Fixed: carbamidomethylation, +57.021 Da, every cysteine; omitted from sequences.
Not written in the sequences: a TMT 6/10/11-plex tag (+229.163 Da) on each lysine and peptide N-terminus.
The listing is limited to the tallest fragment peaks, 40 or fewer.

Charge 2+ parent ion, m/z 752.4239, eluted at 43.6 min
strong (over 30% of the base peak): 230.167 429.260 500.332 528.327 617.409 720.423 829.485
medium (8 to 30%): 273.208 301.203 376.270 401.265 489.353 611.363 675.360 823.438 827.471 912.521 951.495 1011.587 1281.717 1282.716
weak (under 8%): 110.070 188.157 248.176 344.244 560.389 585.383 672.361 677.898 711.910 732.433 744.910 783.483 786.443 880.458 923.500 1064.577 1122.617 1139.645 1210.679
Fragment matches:
376.270 → y1 +K
489.353 → y2 +L
560.389 → y3 +A
617.409 → y4 +G
732.433 → y5 +N[Deamidated]
829.485 → y6 +P
301.203 → b1 +A
429.260 → b2 +Q
528.327 → b3 +V
675.360 → b4 +M[Oxidation]
912.521 → y7-CH4SO
1011.587 → y8-CH4SO
1139.645 → y9-CH4SO
611.363 → b4-CH4SO
823.438 → b6-CH4SO
880.458 → b7-CH4SO
951.495 → b8-CH4SO
1064.577 → b9-CH4SO
273.208 → a1
401.265 → a2
500.332 → a3
720.423 → precursor-CH4SO++
230.167 → cleaved tag
Proposed peptide: AQVM[Oxidation]PN[Deamidated]GALK
Probability correct: 99%
Modified residues: oxidation on M4 and deamidation on N6; Error: -13.3 ppm; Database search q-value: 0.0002; Residues the ladder does not order: none

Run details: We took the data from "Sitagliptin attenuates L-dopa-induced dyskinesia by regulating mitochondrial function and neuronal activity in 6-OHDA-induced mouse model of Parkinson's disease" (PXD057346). Taxonomy: Mus musculus. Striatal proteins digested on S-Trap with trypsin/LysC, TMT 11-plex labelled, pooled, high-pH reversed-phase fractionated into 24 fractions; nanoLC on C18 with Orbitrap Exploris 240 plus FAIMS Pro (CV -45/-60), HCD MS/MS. Recorded for this sample: run type: fraction series; material: striatum; mixed conditions: vehicle + L-dopa and sitagliptin + L-dopa; fraction: fraction 01. Protease for the digest: trypsin. The measurements used Orbitrap Exploris 240 as the mass spectrometer and HCD for fragmentation.